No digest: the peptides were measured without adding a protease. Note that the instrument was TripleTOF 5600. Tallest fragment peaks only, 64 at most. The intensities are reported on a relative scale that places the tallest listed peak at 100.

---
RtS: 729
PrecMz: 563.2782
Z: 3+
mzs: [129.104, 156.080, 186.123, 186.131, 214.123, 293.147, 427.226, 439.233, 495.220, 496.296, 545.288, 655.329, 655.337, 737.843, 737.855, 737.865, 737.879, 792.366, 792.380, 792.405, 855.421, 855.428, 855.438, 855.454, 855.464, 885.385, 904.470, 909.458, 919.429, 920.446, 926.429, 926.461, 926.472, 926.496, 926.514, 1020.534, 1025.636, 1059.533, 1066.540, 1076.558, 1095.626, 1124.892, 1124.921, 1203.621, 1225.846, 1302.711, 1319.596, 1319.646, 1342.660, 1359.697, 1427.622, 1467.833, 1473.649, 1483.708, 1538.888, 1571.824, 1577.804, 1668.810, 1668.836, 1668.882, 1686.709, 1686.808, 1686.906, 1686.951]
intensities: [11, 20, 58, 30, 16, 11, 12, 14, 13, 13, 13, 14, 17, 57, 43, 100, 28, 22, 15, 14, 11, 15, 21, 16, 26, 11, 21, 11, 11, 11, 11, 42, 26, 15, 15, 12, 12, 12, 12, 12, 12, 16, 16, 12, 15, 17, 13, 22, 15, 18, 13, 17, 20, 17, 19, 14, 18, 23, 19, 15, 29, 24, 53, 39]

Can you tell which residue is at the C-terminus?
H = histidine.

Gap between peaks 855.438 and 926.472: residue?
The distance between the peaks is 71.034, which fits the residue mass of alanine (A), 71.037.

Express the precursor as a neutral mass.
Take the m/z, subtract 1.00728, multiply what remains by 3, and you get 1686.813 Da.

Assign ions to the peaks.
156.08 y1; 186.12 a2; 214.12 b2; 545.29 y9 2+; 655.33 y5; 737.86 y13 2+; 855.44 y7; 909.46 y8-NH3; 920.45 b9; 926.47 y8; 1203.62 y10; 1302.71 y11; 1342.66 y12-NH3; 1359.70 y12

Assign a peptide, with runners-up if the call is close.
NVDGVNYASITRNQH [confident, 99%]

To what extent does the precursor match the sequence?
Theoretical m/z = 563.2764, thus error = +3.2 ppm.

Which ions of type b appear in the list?
b2 and b9.

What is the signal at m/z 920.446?
mz=920.446; ion=b9; description=the first 9 residues (NVDGVNYAS), charge 1+